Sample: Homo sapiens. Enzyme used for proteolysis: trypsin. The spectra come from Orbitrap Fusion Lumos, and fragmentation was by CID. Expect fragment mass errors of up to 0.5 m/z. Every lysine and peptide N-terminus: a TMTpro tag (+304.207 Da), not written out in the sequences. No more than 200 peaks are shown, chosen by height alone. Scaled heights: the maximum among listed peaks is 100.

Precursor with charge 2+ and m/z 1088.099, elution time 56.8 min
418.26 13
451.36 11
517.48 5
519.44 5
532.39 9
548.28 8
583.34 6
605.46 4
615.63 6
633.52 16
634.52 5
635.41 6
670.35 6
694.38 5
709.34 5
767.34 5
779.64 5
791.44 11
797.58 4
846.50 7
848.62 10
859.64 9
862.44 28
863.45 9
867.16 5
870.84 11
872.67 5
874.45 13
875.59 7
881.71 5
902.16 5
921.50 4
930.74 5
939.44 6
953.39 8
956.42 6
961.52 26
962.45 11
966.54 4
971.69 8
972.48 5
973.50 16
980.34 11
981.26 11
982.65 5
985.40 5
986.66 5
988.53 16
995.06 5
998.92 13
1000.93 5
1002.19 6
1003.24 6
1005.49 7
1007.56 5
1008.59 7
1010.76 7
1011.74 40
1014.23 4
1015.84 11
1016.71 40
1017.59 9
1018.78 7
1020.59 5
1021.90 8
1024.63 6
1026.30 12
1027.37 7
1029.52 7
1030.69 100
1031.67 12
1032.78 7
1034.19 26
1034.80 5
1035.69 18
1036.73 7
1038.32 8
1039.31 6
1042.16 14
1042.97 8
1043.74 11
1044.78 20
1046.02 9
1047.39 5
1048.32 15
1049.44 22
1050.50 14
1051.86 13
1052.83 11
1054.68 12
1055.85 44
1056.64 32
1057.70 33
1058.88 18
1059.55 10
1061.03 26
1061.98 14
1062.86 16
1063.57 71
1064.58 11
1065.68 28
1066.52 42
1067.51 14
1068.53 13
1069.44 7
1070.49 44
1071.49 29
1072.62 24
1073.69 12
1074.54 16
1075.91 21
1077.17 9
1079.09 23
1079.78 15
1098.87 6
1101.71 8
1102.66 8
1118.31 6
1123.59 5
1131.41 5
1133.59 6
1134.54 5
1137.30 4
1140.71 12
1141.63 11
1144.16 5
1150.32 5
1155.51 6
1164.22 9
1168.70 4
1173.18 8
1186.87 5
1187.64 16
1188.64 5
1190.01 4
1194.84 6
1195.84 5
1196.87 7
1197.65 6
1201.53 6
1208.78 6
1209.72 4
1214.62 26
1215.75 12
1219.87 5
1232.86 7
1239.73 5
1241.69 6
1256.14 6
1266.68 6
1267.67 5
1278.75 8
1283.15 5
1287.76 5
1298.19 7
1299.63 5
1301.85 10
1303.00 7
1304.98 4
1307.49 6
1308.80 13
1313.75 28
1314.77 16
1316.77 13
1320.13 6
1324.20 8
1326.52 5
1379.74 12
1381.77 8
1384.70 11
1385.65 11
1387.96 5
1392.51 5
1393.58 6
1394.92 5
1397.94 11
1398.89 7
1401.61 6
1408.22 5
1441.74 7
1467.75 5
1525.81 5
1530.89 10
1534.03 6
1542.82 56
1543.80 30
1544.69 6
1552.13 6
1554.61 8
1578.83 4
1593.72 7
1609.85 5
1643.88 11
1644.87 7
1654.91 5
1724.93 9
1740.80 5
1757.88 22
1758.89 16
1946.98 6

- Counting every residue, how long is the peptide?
  Length: 18 residues.

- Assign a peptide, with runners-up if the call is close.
  LNTPEELIVAGSQSGSIR
Est. probability: 0.99

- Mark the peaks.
  418.26 = b1+, 532.39 = b2+, 605.46 = a3+, 633.52 = b3+, 634.52 = b3+ iso1, 791.44 = y8+, 862.44 = y9+, 863.45 = y9+ iso1, 961.52 = y10+, 962.45 = y10+ iso1, 988.53 = b6+, 1074.54 = y11+, 1079.09 = p-H2O++, 1101.71 = b7+, 1187.64 = y12+, 1188.64 = y12+ iso1, 1214.62 = b8+, 1215.75 = b8+ iso1, 1313.75 = b9+, 1314.77 = b9+ iso1, 1316.77 = y13+, 1384.70 = b10+, 1385.65 = b10+ iso1, 1441.74 = b11+, 1525.81 = y15-NH3+, 1542.82 = y15+, 1543.80 = y15+ iso1, 1643.88 = y16+, 1644.87 = y16+ iso1, 1757.88 = y17+, 1758.89 = y17+ iso1

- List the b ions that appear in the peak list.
  b1, b2, b3, b6, b7, b8, b9, b10 and b11.

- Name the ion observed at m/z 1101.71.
  The signal at m/z 1101.71 is annotated b7+: the first 7 residues (LNTPEEL), charge 1+.